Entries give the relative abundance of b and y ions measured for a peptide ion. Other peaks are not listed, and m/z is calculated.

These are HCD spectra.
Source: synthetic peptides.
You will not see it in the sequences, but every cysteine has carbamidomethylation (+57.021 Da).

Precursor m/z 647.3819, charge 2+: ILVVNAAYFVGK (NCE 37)
147.113,3 "y1"
204.134,22 "y2"
227.175,100 "b2"
303.203,20 "y3"
326.244,15 "b3"
425.312,1 "b4"
450.271,23 "y4"
539.355,1 "b5"
610.392,1 "b6"
613.334,14 "y5"
684.372,9 "y6"
755.409,7 "y7"
869.452,12 "y8"
968.520,9 "y9"
1067.588,5 "y10"
1180.672,1 "y11"

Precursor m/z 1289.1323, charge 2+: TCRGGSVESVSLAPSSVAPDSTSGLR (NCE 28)
175.119,10 "y1"
345.224,3 "y3"
418.187,5 "b3"
533.304,4 "y5"
620.336,100 "y6"
832.416,7 "y8"
847.373,19 "b8"
903.453,8 "y9"
1002.521,3 "y10"
1033.473,2 "b10"
1145.534,2 "b24^2"
1158.593,6 "y24^2"
1233.589,7 "b12"
1238.608,4 "y25^2"
1273.638,19 "y13"
1304.626,15 "b13"
1344.675,9 "y14"
1730.892,8 "y18"
1745.849,4 "b18"
1859.935,3 "y19"
1957.928,27 "b20"

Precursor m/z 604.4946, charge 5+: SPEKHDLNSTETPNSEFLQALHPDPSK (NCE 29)
147.113,21 "y1"
185.092,11 "b2"
234.145,6 "y2"
314.135,4 "b3"
331.198,100 "y3"
340.672,4 "y6^2"
347.661,4 "b6^2"
369.205,2 "y10^3"
397.214,3 "y7^2"
404.203,6 "b7^2"
418.228,7 "y11^3"
432.732,9 "y8^2"
442.230,2 "b4"
446.225,6 "y4"
461.225,10 "b8^2"
496.762,25 "y9^2"
504.741,9 "b9^2"
543.277,48 "y5"
546.585,6 "b15^3"
553.304,39 "y10^2"
555.265,27 "b10^2"
560.618,28 "y15^3"
579.289,5 "b5"
594.300,8 "y16^3"
619.786,51 "b11^2"
626.838,71 "y11^2"
637.315,4 "y17^3"
670.310,84 "b12^2"
680.336,18 "y6"
691.359,15 "y12^2"
718.836,6 "b13^2"
734.875,24 "y13^2"
775.858,14 "b14^2"
791.897,9 "y14^2"
793.420,12 "y7"
807.400,5 "b7"
819.374,7 "b15^2"
840.423,9 "y15^2"
858.414,5 "b23^3"
864.457,19 "y8"
883.895,6 "b16^2"
921.442,4 "b8"
992.516,8 "y9"
1252.668,3 "y11"

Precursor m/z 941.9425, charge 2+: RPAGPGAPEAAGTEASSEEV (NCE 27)
118.086,8 "y1"
247.129,20 "y2"
254.161,15 "b2"
325.198,15 "b3"
376.171,12 "y3"
382.220,13 "b4"
452.735,5 "b10^2"
463.203,13 "y4"
488.254,8 "b11^2"
516.765,8 "b12^2"
536.294,7 "b6"
550.235,16 "y5"
567.289,20 "b13^2"
607.331,100 "b7"
621.273,13 "y6"
631.810,53 "b14^2"
667.328,79 "b15^2"
710.844,48 "b16^2"
750.315,7 "y7"
754.360,10 "b17^2"
818.882,31 "b18^2"
833.426,32 "b9"
883.403,63 "b19^2"
904.464,44 "b10"
908.384,8 "y9"
975.501,71 "b11"
979.421,8 "y10"
1032.522,24 "b12"
1050.459,4 "y11"
1133.570,32 "b13"
1262.612,54 "b14"
1276.554,26 "y13"
1333.650,57 "b15"
1420.682,35 "b16"
1501.665,4 "y16"
1507.714,17 "b17"
1558.687,3 "y17"
1636.756,12 "b18"

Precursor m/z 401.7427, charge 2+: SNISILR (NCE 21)
175.119,7 "y1"
202.082,81 "b2"
244.663,1 "y4^2"
288.203,12 "y2"
301.205,6 "y5^2"
315.166,11 "b3"
358.227,2 "y6^2"
401.287,45 "y3"
402.198,2 "b4"
488.319,100 "y4"
515.282,1 "b5"
601.403,55 "y5"
628.366,1 "b6"
715.446,2 "y6"

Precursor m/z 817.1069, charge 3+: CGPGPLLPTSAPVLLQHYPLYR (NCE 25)
175.119,1 "y1"
218.059,5 "b2"
315.112,4 "b3"
372.134,14 "b4"
424.724,2 "y6^2"
469.186,1 "b5"
545.296,1 "y8^2"
548.319,4 "y4"
582.270,7 "b6"
601.838,1 "y9^2"
695.354,23 "b7"
699.898,4 "y11^2"
711.382,4 "y5"
735.417,1 "y12^2"
778.933,1 "y13^2"
829.457,2 "y14^2"
848.441,5 "y6"
869.969,3 "b17^2"
877.983,100 "y15^2"
934.525,17 "y16^2"
951.501,1 "b18^2"
976.500,3 "y7"
991.067,3 "y17^2"
1039.594,23 "y18^2"
1051.524,1 "b11"
1068.104,6 "y19^2"
1089.584,2 "y8"
1116.631,6 "y20^2"
1202.668,1 "y9"
1247.645,1 "b13"
1398.789,2 "y11"

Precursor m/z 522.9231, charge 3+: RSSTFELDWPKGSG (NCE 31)
163.071,3 "y2"
220.093,2 "y3"
290.148,2 "b5^2"
316.164,5 "y6^2"
331.172,2 "b3"
348.188,12 "y4"
354.669,3 "b6^2"
411.211,1 "b7^2"
430.219,2 "y8^2"
432.220,32 "b4"
445.241,100 "y5"
561.764,2 "b9^2"
579.289,47 "b5"
631.320,33 "y6"
708.331,94 "b6"
746.347,25 "y7"
821.415,8 "b7"
859.431,10 "y8"
936.442,39 "b8"
1122.521,3 "b9"

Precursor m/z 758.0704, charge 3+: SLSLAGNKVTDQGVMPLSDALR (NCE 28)
175.119,3 "y1"
201.123,15 "b2"
288.155,10 "b3"
359.240,6 "y3"
386.222,29 "y7^2"
401.239,3 "b4"
451.742,16 "y8^2"
472.277,5 "b5"
474.267,3 "y4"
486.280,1 "b10^2"
543.793,1 "b11^2"
561.299,10 "y5"
593.816,1 "y11^2"
607.822,4 "b12^2"
636.333,22 "b13^2"
643.341,1 "b7"
674.383,6 "y6"
685.867,5 "b14^2"
751.388,1 "y14^2"
771.436,100 "y7"
815.435,2 "y15^2"
870.504,5 "b9"
872.457,3 "y16^2"
900.967,9 "y17^2"
902.476,42 "y8"
936.486,10 "y18^2"
971.552,3 "b10"
993.028,3 "y19^2"
1001.545,5 "y9"
1036.544,10 "y20^2"
1058.566,9 "y10"
1086.579,4 "b11"
1186.625,2 "y11"
1214.638,2 "b12"
1271.659,6 "b13"
1301.652,2 "y12"
1370.727,5 "b14"
1402.699,3 "y13"
1501.768,3 "y14"

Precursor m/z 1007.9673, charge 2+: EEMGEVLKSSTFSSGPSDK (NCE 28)
147.113,12 "y1"
446.225,30 "y4"
503.246,16 "y5"
576.197,22 "b5"
590.278,23 "y6"
675.265,26 "b6"
677.310,27 "y7"
788.349,22 "b7"
813.404,25 "y16^2"
824.378,16 "y8"
878.925,61 "y17^2"
925.426,22 "y9"
943.446,23 "y18^2"
1012.458,22 "y10"
1099.490,100 "y11"
1227.585,71 "y12"
1340.669,61 "y13"
1439.738,33 "y14"
1512.689,12 "b14"

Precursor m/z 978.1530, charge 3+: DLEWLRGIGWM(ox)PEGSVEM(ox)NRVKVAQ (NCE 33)
147.076,100 "y1"
159.095,48 "imm(W)"
218.114,18 "y2"
229.118,41 "b2"
358.161,22 "b3"
445.277,6 "y4"
544.240,9 "b4"
613.819,7 "b10^2"
687.337,17 "b11^2"
780.396,28 "y14^2"
813.425,22 "b6"
961.525,8 "y8"
983.531,33 "b8"
1040.552,37 "b9"
1090.567,12 "y9"
1226.632,44 "b10"
1276.668,15 "y11"
1333.689,10 "y12"
1373.667,22 "b11"